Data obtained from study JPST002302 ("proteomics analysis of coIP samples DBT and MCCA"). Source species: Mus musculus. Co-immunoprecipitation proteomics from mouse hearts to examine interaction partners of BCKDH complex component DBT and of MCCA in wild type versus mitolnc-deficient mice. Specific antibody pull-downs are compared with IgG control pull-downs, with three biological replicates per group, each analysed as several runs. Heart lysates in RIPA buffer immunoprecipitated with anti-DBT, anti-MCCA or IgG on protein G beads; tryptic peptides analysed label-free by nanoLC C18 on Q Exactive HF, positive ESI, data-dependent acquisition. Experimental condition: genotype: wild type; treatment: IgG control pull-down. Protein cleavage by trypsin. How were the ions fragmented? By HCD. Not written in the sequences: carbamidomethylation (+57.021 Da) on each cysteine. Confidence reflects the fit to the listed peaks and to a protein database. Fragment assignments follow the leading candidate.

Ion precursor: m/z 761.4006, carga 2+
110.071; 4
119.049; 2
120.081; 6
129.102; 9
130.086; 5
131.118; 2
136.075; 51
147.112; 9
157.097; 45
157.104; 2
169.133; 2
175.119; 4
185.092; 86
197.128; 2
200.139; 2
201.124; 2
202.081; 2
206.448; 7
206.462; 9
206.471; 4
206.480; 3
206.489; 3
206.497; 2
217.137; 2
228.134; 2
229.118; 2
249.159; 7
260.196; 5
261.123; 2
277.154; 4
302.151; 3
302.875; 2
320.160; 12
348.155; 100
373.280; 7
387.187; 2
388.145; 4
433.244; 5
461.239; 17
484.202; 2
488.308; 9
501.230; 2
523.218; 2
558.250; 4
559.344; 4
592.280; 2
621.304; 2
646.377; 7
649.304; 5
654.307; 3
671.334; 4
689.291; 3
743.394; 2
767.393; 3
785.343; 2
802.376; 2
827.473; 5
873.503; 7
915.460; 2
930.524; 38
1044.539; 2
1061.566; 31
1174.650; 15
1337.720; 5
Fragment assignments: y1 = 147.112, y2 = 260.196, y3 = 373.280, y4 = 488.308, y5 = 559.344, y6 = 646.377, y8 = 873.503, y9 = 930.524, y10 = 1061.566, y11 = 1174.650, y12 = 1337.720, b2 = 185.092, b3 = 348.155, b4 = 461.239, b5 = 592.280, b6 = 649.304, y1-18 = 129.102, y1-17 = 130.086, y7-17 = 743.394, y10-17 = 1044.539, a2 = 157.097, a3 = 320.160, a4 = 433.244, a6 = 621.304, int(LN-28) = 200.139, int(DL-28) = 201.124, int(NS) = 202.081, int(LN) = 228.134, int(DL) = 229.118, int(YL-28) = 249.159, int(YL) = 277.154, int(LMG) = 302.151, int(SADL) = 387.187, int(NSAD) = 388.145, Imm-Y = 136.075
Peptide call: (+26)-SAYLMGLNSADLLK
Confidence in the match: 0.85
Other contenders: anything else, 0.15
Calculated monoisotopic mass: 1520.7909 Da; Intensity explained: 85%; Neutral mass: 1520.787 Da